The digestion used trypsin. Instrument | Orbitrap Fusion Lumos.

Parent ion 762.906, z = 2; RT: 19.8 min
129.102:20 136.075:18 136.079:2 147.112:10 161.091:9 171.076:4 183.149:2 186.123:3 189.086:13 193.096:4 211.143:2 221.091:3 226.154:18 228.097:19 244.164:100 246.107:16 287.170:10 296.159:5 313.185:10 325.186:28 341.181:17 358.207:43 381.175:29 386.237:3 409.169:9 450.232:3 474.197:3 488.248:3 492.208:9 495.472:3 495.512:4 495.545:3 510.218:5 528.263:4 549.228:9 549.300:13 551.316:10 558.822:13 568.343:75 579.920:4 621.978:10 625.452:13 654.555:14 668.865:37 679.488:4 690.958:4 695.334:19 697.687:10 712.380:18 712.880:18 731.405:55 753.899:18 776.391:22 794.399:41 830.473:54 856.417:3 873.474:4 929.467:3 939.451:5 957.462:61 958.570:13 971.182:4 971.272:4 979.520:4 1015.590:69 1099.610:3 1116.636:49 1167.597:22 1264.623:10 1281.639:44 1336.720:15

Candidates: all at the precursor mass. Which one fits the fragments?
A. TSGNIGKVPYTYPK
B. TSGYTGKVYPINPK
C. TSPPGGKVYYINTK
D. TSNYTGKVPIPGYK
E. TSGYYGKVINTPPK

B.

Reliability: confident, 99%
Ions assigned: y1-H2O (129.102), imm(Y) (136.075), y1 (147.112), a2 (161.091), b2-H2O (171.076), internal PI-CO (183.149), internal GK (186.123), b2 (189.086), internal GY-CO (193.096), internal PI (211.143), internal GY (221.091), y2-H2O (226.154), b3-H2O (228.097), y2 (244.164), b3 (246.107), internal TGK (287.170), internal PIN (325.186), y3-NH3 (341.181), y3 (358.207), a4 (381.175), internal TGKV (386.237), b4 (409.169), internal YTGK (450.232), internal YPIN (488.248), b5-H2O (492.208), b5 (510.218), b6-H2O (549.228), y5-NH3 (551.316), y10(2+) (558.822), y5 (568.343), y12(2+) (668.865), b7 (695.334), y13(2+) (712.380), y13(2+) M+1 (712.880), y6 (731.405), precursor-H2O(2+) (753.899), b8-H2O (776.391), b8 (794.399), y7 (830.473), a9 (929.467), b9-H2O (939.451), b9 (957.462), y8 (958.570), y9 (1015.590), y10-NH3 (1099.610), y10 (1116.636), b11 (1167.597), b12-NH3 (1264.623), b12 (1281.639), y12 (1336.720)